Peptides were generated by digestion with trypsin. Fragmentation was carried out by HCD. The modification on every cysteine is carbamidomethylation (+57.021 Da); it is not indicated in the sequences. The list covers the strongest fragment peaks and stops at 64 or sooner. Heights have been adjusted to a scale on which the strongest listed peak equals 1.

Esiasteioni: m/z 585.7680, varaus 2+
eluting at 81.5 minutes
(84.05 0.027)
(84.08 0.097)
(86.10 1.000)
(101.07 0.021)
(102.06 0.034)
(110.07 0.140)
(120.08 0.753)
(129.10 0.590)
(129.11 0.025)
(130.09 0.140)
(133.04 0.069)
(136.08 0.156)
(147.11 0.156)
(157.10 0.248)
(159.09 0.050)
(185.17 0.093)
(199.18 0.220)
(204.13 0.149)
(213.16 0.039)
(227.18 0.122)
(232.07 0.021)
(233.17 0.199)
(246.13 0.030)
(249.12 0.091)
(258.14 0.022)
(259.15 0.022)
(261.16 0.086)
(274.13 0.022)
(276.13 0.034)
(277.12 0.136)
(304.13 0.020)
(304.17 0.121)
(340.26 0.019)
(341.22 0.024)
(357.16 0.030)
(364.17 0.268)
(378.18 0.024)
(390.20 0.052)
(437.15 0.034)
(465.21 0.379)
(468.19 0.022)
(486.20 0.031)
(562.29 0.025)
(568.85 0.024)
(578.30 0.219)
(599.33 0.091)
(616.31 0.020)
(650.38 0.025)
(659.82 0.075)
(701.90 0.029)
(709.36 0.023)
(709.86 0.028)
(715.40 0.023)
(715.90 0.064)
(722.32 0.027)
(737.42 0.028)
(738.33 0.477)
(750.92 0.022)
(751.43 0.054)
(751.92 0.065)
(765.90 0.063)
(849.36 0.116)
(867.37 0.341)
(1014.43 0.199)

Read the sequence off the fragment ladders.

Charge 2+ and m/z 585.7680 put the neutral mass of the precursor at 1169.521 Da.

We read the y series from the C-terminus, starting from water plus a proton (19.018):
y1 147.11: +128.09 = K
y2 204.13: +57.02 = G
y3 364.17: +160.04 = C(+57.02)
y4 465.21: +101.04 = T
y5 578.30: +113.09 = L/I
y6 738.33: +160.03 = C(+57.02)
y7 867.37: +129.04 = E
y8 1014.43: +147.06 = F
Last y ion to MH+: 156.10 = perhaps R, or G + V (order unknown)

b series, N-terminal end first, starting from the mass of a proton (1.007):
b ion 157.10: +156.09 = perhaps R, or G + V (order unknown)
b ion 304.17: +147.07 = F

These steps get as far as [156.09]FECLTCGK, leaving the gaps open. I and L are not distinguished.

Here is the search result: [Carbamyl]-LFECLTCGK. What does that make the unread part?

The gap of 156.09 is [Carbamyl]-L, calculated 156.090.
The peptide's calculated mass is 1169.521 Da.

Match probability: 99%
What each peak is: 84.05 (imm. E-H2O), 84.08 (imm. K-NH3), 86.10 (imm. L/I), 102.06 (imm. E), 120.08 (imm. F), 129.10 (a1), 130.09 (y1-NH3), 133.04 (imm. C(cam)), 147.11 (y1), 157.10 (b1), 204.13 (y2), 249.12 (FE-CO internal), 277.12 (FE internal), 304.17 (b2), 364.17 (y3), 437.15 (FEC internal), 465.21 (y4), 578.30 (y5), 738.33 (y6), 849.36 (y7-H2O), 867.37 (y7), 1014.43 (y8)